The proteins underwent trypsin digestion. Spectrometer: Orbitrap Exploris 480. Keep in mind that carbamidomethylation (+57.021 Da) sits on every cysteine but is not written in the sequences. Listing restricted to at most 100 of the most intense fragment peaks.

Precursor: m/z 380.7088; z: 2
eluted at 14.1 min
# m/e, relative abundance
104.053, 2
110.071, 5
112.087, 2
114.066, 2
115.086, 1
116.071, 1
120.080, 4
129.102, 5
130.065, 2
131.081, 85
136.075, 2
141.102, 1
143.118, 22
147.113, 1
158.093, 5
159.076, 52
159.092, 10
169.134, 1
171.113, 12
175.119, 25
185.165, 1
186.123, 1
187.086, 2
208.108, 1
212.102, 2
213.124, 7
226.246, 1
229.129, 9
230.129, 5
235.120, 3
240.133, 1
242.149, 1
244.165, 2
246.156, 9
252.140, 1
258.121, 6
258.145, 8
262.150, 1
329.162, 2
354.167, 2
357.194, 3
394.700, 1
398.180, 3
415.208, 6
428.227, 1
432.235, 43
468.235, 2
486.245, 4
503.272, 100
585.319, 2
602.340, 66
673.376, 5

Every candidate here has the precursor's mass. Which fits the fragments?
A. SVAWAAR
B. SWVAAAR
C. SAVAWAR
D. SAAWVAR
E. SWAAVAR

The answer is SAVAWAR, option C.

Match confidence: high
Ions assigned: {"175.119": "y1 +R", "246.156": "y2 +A", "432.235": "y3 +W", "503.272": "y4 +A", "252.140": "y4++", "602.340": "y5 +V", "673.376": "y6 +A", "159.076": "b2 +SA", "258.145": "b3 +V", "158.093": "y1-NH3", "229.129": "y2-NH3", "415.208": "y3-NH3", "486.245": "y4-NH3", "585.319": "y5-NH3", "240.133": "b3-H2O", "131.081": "a2", "143.118": "int AV-CO", "171.113": "int AV", "242.149": "int AVA", "329.162": "int AWA", "357.194": "int VAW", "428.227": "int AVAW", "112.087": "imm(R-NH3)", "159.092": "imm(W)"}